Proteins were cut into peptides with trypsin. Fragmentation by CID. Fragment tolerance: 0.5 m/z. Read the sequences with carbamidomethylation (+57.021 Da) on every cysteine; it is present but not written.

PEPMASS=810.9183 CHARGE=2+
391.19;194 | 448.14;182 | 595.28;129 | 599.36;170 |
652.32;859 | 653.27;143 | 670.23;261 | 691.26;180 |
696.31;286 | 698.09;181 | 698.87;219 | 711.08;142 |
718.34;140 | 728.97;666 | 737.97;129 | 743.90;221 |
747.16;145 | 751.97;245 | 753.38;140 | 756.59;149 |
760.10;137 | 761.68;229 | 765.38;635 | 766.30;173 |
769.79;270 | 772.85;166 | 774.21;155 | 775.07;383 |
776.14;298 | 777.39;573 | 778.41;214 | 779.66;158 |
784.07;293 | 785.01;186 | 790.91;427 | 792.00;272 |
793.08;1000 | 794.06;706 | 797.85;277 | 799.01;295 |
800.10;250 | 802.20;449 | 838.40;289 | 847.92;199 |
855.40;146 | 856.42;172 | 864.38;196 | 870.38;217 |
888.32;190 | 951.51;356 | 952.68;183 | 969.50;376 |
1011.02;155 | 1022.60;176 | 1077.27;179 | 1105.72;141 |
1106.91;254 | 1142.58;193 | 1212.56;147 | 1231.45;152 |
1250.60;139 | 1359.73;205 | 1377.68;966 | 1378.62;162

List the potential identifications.
1) AADLDIASVLGM[+15.9949]GFPK	0.99

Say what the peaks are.
391.19  y3
448.14  y4
595.28  y5
599.36  b6
652.32  y6
653.27  y6 iso1
670.23  b7
765.38  y7
766.30  y7 iso1
802.20  precursor-H2O^2
838.40  b9-H2O
856.42  b9
864.38  y8
951.51  y9
952.68  y9 iso1
969.50  b10
1022.60  y10
1212.56  b13-H2O
1250.60  y12
1359.73  b14-H2O
1377.68  b14
1378.62  b14 iso1

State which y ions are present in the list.
y3, y4, y5, y6, y7, y8, y9, y10 and y12.